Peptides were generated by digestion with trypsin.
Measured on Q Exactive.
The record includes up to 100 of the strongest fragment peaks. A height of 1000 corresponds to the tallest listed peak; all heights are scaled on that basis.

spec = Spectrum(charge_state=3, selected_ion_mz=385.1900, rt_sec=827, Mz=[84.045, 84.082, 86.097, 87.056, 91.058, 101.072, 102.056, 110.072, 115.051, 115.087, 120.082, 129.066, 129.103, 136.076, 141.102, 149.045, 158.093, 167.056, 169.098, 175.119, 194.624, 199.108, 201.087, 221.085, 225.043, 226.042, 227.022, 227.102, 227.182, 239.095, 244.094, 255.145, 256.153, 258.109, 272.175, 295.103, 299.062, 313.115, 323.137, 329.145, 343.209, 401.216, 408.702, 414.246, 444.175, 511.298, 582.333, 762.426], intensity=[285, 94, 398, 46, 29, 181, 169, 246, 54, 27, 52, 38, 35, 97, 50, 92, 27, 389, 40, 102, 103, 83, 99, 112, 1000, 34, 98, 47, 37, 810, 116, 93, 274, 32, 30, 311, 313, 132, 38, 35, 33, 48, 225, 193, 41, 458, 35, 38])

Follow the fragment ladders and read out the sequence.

At charge 3+, a precursor m/z of 385.1900 gives a neutral mass of 1152.548 Da.

y series, read from the C-terminus, beginning at water plus a proton (19.018):
y1 175.119: +156.101 = R
y2 272.175: +97.056 = P
y3 343.209: +71.034 = A
y4 414.246: +71.037 = A
y5 511.298: +97.052 = P
y6 582.333: +71.035 = A
What remains between the final y ion and the whole peptide (MH+)? 571.22 = unidentified residues

b ions read from the N-terminal end; the starting point is a proton (1.007):
b? 115.051: +114.044 = possibly N, or G + G
b? 244.094: +129.043 = E
b? 444.175: +200.081 = a gap that could be A + E

b 444.175 plus y 582.333 differs from the neutral mass plus two protons by 128.05 = Q

That gives [114.044 Da]E[200.081 Da]QAPAAPR; these steps do not settle the rest.

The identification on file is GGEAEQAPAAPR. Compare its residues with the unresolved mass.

114.044: GG, 114.043 by calculation
200.081: AE, 200.080 by calculation
Whole peptide: calculated 1152.552 Da, measured 1152.548.

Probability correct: 99%
Interpreted peaks: 84.05 imm(E-H2O); 87.06 a2; 101.07 imm(Q); 102.06 imm(E); 115.05 b2; 158.09 y1-NH3; 175.12 y1; 244.09 b3; 255.15 y2-NH3; 256.15 y5 2+; 258.11 int. GEA; 272.18 y2; 329.15 int. AEQ; 343.21 y3; 414.25 y4; 444.18 b5; 511.30 y5; 582.33 y6